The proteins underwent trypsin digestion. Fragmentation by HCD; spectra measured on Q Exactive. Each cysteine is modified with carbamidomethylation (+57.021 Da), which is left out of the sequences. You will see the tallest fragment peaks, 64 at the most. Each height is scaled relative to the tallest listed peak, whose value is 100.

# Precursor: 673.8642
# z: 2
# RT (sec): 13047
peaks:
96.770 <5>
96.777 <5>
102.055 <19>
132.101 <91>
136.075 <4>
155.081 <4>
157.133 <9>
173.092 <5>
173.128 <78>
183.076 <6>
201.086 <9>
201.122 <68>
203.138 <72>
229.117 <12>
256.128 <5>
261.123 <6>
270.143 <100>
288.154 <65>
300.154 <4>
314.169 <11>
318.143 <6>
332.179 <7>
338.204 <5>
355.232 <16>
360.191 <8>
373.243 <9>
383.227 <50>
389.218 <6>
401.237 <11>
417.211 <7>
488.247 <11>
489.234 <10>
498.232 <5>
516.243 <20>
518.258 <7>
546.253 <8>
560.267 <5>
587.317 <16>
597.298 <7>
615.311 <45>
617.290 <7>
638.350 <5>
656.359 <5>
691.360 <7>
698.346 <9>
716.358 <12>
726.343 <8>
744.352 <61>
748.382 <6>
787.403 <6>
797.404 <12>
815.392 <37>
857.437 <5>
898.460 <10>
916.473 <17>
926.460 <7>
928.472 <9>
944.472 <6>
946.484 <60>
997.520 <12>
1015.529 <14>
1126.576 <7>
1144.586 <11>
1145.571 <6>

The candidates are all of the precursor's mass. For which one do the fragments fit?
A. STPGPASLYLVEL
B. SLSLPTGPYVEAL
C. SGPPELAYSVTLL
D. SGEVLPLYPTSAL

(B)
b and y ions matched to peaks: 1 for A, 13 for B, 2 for C and 3 for D.

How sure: 99%
Fragment ions:
immonium E: 102.055
y1: 132.101
immonium Y: 136.075
int. GP: 155.081
int. EA-CO: 173.092
a2: 173.128
int. EA-H2O: 183.076
int. EA: 201.086
b2: 201.122
y2: 203.138
int. VE: 229.117
int. PTG: 256.128
int. PY: 261.123
b3-H2O: 270.143
b3: 288.154
int. VEA: 300.154
y3-H2O: 314.169
int. GPY: 318.143
y3: 332.179
int. PYV: 360.191
a4: 373.243
b4-H2O: 383.227
b4: 401.237
int. GPYV: 417.211
int. PYVE: 489.234
int. PTGPY: 516.243
int. PYVEA: 560.267
int. PTGPYV: 615.311
b7-H2O: 638.350
b7: 656.359
y6: 691.360
y7: 748.382
b9-H2O: 898.460
b9: 916.473
y9-H2O: 928.472
y9: 946.484
b10-H2O: 997.520
b10: 1015.529
b11-H2O: 1126.576
b11: 1144.586